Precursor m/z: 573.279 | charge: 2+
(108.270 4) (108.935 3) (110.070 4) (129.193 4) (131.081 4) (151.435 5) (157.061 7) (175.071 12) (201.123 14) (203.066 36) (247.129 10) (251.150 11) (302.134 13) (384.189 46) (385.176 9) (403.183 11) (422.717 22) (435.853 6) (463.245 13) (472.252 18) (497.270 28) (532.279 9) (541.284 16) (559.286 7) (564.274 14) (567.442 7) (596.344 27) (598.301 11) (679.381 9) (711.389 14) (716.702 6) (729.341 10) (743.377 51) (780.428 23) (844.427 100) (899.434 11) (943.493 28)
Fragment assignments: 247.129 is y2 | 384.189 is y3 | 497.270 is y4 | 596.344 is y5 | 743.377 is y6 | 844.427 is y7 | 422.717 is y7 2+ | 943.493 is y8 | 472.252 is y8 2+ | 203.066 is b2 | 302.134 is b3 | 403.183 is b4 | 899.434 is b8 | 679.381 is y6-CH4SO | 780.428 is y7-CH4SO | 463.245 is y8-H2O 2+ | 385.176 is b4-H2O | 175.071 is a2 | 541.284 is prec-CH4SO 2+ | 564.274 is prec-H2O 2+ | 201.123 is internal VT | 251.150 is internal LH | 110.070 is immonium H
Likeliest peptide: SDVTM[Oxidation]VLHLD
Probability: 0.99
Calculated mass: 1144.5434 Da | Backbone bonds with an ion: 7 of 9 | Taxon: Ferrimicrobium acidiphilum | Cleavage: one end was not made by the enzyme

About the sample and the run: Taxon: Ferrimicrobium acidiphilum DSM 19497. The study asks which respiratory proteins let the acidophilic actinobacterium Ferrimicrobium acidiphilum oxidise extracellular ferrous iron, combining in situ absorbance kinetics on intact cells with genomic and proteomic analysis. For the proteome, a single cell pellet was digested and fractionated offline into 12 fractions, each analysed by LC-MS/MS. Conditions of this sample: strain: DSM 19497; material: cells. Proteins were proteolysed with trypsin. Note that the data were acquired on Orbitrap Fusion with HCD fragmentation.